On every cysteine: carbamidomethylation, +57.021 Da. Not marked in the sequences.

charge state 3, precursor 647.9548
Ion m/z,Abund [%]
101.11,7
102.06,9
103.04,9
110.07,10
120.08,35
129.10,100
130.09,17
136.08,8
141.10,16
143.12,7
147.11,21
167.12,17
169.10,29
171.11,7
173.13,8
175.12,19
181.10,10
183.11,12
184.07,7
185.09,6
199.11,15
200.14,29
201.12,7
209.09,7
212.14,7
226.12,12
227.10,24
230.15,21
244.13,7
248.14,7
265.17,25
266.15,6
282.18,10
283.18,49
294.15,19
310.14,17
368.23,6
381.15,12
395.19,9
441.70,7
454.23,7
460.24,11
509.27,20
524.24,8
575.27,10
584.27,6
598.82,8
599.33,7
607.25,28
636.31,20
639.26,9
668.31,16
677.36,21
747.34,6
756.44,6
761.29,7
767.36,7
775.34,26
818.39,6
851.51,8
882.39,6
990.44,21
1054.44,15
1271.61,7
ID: KAT(ph)PEPAIGDDKDTEM(ox)K (0.99)
Calculated mass: 1940.8438 Da | Mass error: -0.7 ppm | Backbone bonds with an ion: 10 of 16 | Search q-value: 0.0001 | From protein: RanBD1 domain-containing protein (NCU16888, V5IPH6) | Residues: 63-79 | Protein's organism: Neurospora crassa | Measured neutral mass: 1940.843 Da | Residues whose order the peaks leave open: K1-A2, P4-E5, P6-A7, G9-D10, K12-D13, T14-E15
Assigned peaks:
m/z 101.11: a1
m/z 102.06: Imm-E
m/z 129.10: y1-H2O
m/z 130.09: y1-NH3
m/z 147.11: y1
m/z 183.11: b2-NH3
m/z 200.14: b2
m/z 230.15: y2-CH4SO
m/z 282.18: int. PAI
m/z 283.18: b3-H3PO4
m/z 294.15: y2
m/z 381.15: b3
m/z 395.19: int. PEPA
m/z 441.70: y7++
m/z 454.23: int. PAIGD
m/z 460.24: y4-CH4SO
m/z 509.27: b5-H3PO4
m/z 524.24: y4
m/z 575.27: y5-CH4SO
m/z 584.27: y10++
m/z 607.25: b5
m/z 636.31: y12-CH4SO++
m/z 668.31: y12++
m/z 677.36: b7-H3PO4
m/z 747.34: a7
m/z 767.36: y6
m/z 775.34: b7
m/z 818.39: y7-CH4SO
m/z 882.39: y7
m/z 990.44: y9-CH4SO
m/z 1054.44: y9
m/z 1271.61: y12-CH4SO

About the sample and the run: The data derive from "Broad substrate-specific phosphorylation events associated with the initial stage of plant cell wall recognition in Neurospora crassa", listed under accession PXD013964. Sampled organism(s): Neurospora crassa. Digestion of the proteins employed trypsin. Which instrument? Q Exactive.